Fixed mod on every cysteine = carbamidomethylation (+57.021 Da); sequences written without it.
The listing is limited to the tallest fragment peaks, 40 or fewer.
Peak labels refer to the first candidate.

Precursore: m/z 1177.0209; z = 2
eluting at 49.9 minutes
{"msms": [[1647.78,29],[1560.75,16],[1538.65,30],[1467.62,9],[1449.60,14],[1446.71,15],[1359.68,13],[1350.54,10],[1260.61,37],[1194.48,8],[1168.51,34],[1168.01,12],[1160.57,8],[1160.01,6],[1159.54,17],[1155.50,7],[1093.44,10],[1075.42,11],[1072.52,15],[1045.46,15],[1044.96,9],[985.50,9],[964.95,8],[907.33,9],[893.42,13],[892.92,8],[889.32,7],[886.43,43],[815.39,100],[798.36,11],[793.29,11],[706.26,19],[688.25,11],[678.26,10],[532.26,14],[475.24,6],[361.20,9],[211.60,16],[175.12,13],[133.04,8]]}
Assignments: 175.12 -> y1+ +R; 361.20 -> y2+ +W; 475.24 -> y3+ +N; 532.26 -> y4+ +G; 815.39 -> y6+ +PW; 886.43 -> y7+ +A; 985.50 -> y8+ +V; 1072.52 -> y9+ +S; 1260.61 -> y11+ +TS; 1359.68 -> y12+ +V; 1446.71 -> y13+ +S; 1560.75 -> y14+ +N; 1647.78 -> y15+ +S; 892.92 -> y16++ +H; 964.95 -> y18++ +GS; 1044.96 -> y19++ +C; 706.26 -> b6+; 793.29 -> b7+ +S; 907.33 -> b8+ +N; 1093.44 -> b10+ +SV; 1194.48 -> b11+ +T; 1467.62 -> b14+ +SSV; 1538.65 -> b15+ +A; 798.36 -> y6-NH3+; 688.25 -> b6-H2O+; 889.32 -> b8-H2O+; 1075.42 -> b10-H2O+; 1350.54 -> b13-H2O+; 1449.60 -> b14-H2O+; 678.26 -> a6+; 1168.01 -> p-H2O++; 1168.51 -> p-NH3++; 133.04 -> immonium C(cam); 893.42 -> y16++ isotope; 1045.46 -> y19++ isotope
Assignment: TYCGSHSNSVTSSVAPWGNWR (prob. 99%)
Modified residues: only the fixed ones
Molecular formula: C101H145N31O33S
Error: -2.9 ppm
Source protein: Vitelline membrane outer layer protein 1 homolog (LOC116292777, A0A6P8HLZ2)
Stretches of unproven order: T1-Y2, G4-S5, P16-W17

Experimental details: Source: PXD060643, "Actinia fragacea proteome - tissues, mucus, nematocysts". The sample was obtained from Actinia fragacea. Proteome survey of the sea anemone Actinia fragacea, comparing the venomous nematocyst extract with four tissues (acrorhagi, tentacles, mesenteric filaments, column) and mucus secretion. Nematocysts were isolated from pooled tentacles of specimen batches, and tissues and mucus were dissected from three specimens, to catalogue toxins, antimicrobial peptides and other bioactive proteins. Experimental condition: material: nematocysts; extract: SDT buffer protein extract, trypsin digest. Cleaved with trypsin. The peptides were measured on Q Exactive HF.